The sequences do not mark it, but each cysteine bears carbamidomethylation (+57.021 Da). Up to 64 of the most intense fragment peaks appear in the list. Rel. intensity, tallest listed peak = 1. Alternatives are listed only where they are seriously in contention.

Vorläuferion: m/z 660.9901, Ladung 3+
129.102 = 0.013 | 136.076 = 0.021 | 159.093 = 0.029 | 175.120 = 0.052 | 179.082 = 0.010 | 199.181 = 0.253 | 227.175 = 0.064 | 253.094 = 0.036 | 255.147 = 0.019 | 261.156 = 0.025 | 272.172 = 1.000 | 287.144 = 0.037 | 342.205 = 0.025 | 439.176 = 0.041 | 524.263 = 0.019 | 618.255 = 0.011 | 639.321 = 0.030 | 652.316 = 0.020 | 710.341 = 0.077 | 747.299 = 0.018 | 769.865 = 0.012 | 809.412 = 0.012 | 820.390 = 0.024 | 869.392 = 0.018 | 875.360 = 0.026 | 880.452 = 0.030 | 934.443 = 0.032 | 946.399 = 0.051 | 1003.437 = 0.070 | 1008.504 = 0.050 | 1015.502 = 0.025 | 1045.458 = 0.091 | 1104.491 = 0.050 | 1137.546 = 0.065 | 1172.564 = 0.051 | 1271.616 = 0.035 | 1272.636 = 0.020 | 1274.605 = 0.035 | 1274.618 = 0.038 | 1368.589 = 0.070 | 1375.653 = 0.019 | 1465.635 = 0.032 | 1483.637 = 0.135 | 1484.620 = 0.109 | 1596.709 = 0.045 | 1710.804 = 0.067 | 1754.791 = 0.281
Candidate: LIDTYTHEQAVWHDPR, secure, 99%
Mods: none; Chemical formula: C89H129N25O27; Theoretical neutral mass: 1979.9490 Da; Precursor mass error: -0.3 ppm; Backbone bonds with an ion: 14 of 15; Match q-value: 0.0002; Residues whose order the peaks leave open: H13-D14
Peak assignments: 175.120 y1; 272.172 y2; 524.263 y4; 710.341 y5; 809.412 y6; 880.452 y7; 1008.504 y8; 1137.546 y9; 1274.605 y10; 1375.653 y11; 769.865 y12++; 820.390 y13++; 1754.791 y14; 934.443 y15++; 227.175 b2; 342.205 b3; 1172.564 b10; 1271.616 b11; 255.147 y2-NH3; 869.392 y14-NH3++; 199.181 a2; 253.094 int HD; 439.176 int WHD; 136.076 immonium Y; 159.093 immonium W

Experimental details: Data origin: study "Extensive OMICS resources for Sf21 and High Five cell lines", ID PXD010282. The study covers Spodoptera frugiperda and Trichoplusia ni. The sample: strain: High Five; material: cells; extract: tryptic peptides, high pH reversed-phase prefractionated; method: MaxQuant Andromeda peak list, HCD FTMS. Digested with trypsin. Multiply charged fragments may be listed at their singly charged m/z, since the data were charge-deconvoluted.